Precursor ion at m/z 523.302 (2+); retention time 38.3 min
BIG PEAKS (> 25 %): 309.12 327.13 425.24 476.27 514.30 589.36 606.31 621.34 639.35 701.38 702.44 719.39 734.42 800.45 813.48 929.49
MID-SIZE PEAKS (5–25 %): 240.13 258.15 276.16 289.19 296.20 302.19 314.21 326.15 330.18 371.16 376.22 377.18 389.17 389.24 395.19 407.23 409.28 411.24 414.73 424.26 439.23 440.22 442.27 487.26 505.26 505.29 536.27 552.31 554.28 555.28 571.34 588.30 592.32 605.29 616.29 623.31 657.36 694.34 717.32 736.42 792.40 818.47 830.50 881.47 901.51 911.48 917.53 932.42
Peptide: QSQLLSLEK
Est. probability: 0.50
Other candidates: QSQLLSIEK, 0.50
Mass alone cannot separate the I and L versions.
Labelled peaks under the best match: 258.15 y2-18, 276.16 y2, 296.20 int LLS-18, 314.21 int LLS, 326.15 b3-18, 327.13 b3-17, 389.24 y3, 439.23 b4-18, 440.22 b4-17, 442.27 int SQLL, 476.27 y4, 514.30 p-18^2, 552.31 b5-18, 571.34 y5-18, 589.36 y5, 639.35 b6-18, 657.36 b6, 702.44 y6, 813.48 y7-17, 830.50 y7, 881.47 b8-18, 917.53 y8

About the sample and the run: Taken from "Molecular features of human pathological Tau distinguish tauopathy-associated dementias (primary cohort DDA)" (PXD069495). The sample originates from Homo sapiens. Sample details: material: cerebral cortex; clinical group: Alzheimer disease; extract: sarkosyl-insoluble fraction. Digestion protease: trypsin. Instrument used: timsTOF Pro.